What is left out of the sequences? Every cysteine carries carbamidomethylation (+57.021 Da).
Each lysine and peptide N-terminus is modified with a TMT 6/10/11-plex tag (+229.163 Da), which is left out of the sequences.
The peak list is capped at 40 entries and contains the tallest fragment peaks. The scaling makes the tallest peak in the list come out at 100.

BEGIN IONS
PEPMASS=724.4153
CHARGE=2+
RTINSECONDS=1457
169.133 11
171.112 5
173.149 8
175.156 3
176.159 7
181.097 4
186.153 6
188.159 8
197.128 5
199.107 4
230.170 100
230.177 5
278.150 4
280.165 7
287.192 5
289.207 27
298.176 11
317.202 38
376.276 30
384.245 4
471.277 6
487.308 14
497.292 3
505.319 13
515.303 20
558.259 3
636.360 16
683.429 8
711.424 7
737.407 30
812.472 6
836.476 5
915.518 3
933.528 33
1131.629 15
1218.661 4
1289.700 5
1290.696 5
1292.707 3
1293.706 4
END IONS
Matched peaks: 230.170 (whole tag), 317.202 (b1), 933.528 (y6), 737.407 (y4), 376.276 (y1), 289.207 (a1), 515.303 (b3), 636.360 (y3), 1131.629 (y8), 487.308 (a3), 505.319 (y2), 298.176 (int TPV), 169.133 (int PV-CO), 683.429 (a5), 280.165 (int TPV-H2O), 711.424 (b5), 812.472 (b6), 836.476 (y5), 171.112 (int PT-CO), 197.128 (int PV), 181.097 (int PT-H2O), 199.107 (int PT), 915.518 (y6-H2O), 558.259 (int PVTME), 497.292 (b3-H2O)
Best hit: SPTPVTMEK
Chance of being right: 99%
Monoisotopic mass: 1446.8158 Da
Precursor mass error: +0.2 ppm
Backbone bonds with an ion: 7 of 8
Protein: Transmembrane protein 100 (Tmem100, Q569C0)
Position in protein: 15-23
Protein's organism: Rattus norvegicus
Order taken from the database: P2-T3

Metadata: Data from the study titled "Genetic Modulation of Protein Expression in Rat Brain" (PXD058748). Taxon: Rattus norvegicus. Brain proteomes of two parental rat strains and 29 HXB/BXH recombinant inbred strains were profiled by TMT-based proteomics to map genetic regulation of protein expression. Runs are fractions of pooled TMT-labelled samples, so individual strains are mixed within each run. Sample conditions: material: whole brain. The digesting enzyme was trypsin. Fragmentation was carried out by HCD, with Orbitrap Fusion as the instrument.